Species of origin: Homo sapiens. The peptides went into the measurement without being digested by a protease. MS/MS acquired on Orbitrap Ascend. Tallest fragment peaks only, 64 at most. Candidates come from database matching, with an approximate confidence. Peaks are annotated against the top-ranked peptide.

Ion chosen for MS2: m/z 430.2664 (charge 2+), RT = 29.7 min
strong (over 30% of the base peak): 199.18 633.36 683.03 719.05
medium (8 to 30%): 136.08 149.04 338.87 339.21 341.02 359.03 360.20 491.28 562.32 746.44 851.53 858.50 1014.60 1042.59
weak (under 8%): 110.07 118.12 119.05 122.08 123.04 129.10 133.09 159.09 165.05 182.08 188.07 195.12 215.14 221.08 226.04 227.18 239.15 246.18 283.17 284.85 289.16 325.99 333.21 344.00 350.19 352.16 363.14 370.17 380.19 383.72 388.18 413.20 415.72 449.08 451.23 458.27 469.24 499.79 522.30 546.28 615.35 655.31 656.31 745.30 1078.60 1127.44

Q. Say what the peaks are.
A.
633.36: y(7)+
199.18: a(2)+
746.44: y(8)+
562.32: y(6)+
491.28: y(5)+
129.10: y(1)-H2O+
227.18: b(2)+
333.21: y(3)+
246.18: y(2)+
615.35: y(7)-H2O+

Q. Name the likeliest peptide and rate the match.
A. IIAASASVK [0.99]

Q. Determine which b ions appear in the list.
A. b2.